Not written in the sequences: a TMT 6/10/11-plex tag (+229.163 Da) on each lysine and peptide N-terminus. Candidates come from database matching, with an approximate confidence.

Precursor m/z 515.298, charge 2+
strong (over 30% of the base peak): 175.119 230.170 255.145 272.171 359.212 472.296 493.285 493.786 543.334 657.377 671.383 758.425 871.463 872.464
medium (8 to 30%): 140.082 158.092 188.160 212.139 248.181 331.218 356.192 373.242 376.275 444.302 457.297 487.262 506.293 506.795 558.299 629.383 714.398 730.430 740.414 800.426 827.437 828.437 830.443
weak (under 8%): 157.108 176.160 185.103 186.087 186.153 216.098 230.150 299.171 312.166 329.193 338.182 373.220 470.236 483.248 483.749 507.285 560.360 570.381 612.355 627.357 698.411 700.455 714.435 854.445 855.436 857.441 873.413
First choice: ELANTPR (99%)
Explained intensity: 61%
Bonds covered: 6 of 6
Species: Drosophila melanogaster
Peaks accounted for:
657.377 b4
255.145 y2-NH3
230.170 tag ion
543.334 b3
359.212 b1
472.296 b2
175.119 y1
272.171 y2
671.383 y6
758.425 b5
331.218 a1
730.430 a5
158.092 y1-NH3
558.299 y5
629.383 a4
444.302 a2
740.414 b5-H2O
356.192 y3-NH3
487.262 y4
506.293 parent-H2O++
373.220 y3
470.236 y4-NH3
216.098 internal NT
299.171 internal LAN
157.108 y1-H2O
186.087 internal AN

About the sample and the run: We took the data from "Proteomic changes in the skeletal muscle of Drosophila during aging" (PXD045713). Sample species: Drosophila melanogaster. Experimental condition: run type: fraction series; strain: w1118; material: thorax (skeletal muscle), male; mixed conditions: age 1 week and 8 weeks; fraction: 7. Peptides were produced with trypsin as the protease. The measurements used Orbitrap Fusion as the mass spectrometer and HCD for fragmentation.